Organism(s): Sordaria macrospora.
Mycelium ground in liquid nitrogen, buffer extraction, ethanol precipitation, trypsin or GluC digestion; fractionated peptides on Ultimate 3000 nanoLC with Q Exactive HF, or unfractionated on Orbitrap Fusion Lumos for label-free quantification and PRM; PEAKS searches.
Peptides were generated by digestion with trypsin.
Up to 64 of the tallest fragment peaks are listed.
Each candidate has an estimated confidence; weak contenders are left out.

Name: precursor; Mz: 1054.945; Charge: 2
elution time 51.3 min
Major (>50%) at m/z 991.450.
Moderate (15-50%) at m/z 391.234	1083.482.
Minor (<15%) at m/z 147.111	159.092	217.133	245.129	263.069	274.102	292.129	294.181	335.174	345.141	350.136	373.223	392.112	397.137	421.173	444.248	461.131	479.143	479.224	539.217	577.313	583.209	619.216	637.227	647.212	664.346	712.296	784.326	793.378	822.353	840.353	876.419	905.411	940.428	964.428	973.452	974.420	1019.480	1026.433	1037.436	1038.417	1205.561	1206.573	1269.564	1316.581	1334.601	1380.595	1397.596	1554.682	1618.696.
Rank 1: FSDAAGYQWPTTSAM(+15.99)GSGMK
P(correct): 0.90
Elemental formula: C91H133N23O31S2 | Explained intensity: 21% | Bond coverage: 9 of 19 | Source protein: Glucose-6-phosphate 1-dehydrogenase (SMACR_04606, A0A8S8ZYY3) | Position in protein: 486-505 | Residues the ladder does not order: F1-D3, A5-Y7, P10-T12, S13-M15, G16-S17, G18-M19
Identified fragments: y1 +K (147.111); y3 +GM (335.174); y5 +GS (479.224); y8 +SAM(+15.99) (784.326); y11 +PTT (1083.482); y12 +W (1269.564); b3 +FSD (350.136); b4 +A (421.173); b7 +AGY (712.296); b8 +Q (840.353); b9 +W (1026.433); y11-CH4SO (1019.480); y12-CH4SO (1205.561); y13-NH3 (1380.595); b8-H2O (822.353); Imm-W (159.092)